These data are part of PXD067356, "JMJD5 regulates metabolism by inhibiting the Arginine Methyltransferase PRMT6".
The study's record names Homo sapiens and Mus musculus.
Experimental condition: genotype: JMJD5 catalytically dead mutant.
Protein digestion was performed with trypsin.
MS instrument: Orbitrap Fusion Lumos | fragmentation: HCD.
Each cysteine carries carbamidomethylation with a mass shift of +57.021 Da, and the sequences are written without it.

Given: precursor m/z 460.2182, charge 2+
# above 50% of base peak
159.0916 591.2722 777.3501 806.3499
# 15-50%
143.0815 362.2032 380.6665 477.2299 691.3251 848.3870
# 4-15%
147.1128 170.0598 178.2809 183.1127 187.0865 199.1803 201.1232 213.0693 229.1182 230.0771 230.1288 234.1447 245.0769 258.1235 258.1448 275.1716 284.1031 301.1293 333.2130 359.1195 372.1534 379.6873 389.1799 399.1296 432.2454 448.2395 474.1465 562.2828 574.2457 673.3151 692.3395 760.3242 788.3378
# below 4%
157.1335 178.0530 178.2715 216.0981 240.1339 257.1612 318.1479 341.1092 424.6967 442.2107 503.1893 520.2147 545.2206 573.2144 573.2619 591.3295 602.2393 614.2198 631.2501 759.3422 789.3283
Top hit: AAWNDSQK 99%
Modifications: none
Elemental formula: C39H58N12O14
Theoretical neutral mass: 918.4195 Da
Precursor mass error: +2.5 ppm
Intensity explained: 60%
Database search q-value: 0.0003
Protein: Trinucleotide repeat-containing gene 6A protein (TNRC6A, Q8NDV7)
Species: Homo sapiens
Neutral mass: 918.422 Da
Peak labels:
y(1)	147.1128
y(2)	275.1716
y(3)	362.2032
y(4)	477.2299
y(5)	591.2722
y(6)	777.3501
y(6)++	389.1799
y(7)	848.3870
y(7)++	424.6967
b(2)	143.0815
y(2)-H2O	257.1612
y(2)-NH3	258.1448
y(5)-H2O	573.2619
y(5)-NH3	574.2457
y(6)-H2O	759.3422
y(6)-NH3	760.3242
y(6)-NH3++	380.6665
int SQ	216.0981
int ND	230.0771
int AW-CO	230.1288
int AW	258.1235
int WN	301.1293
int WNDS	503.1893
imm W	159.0916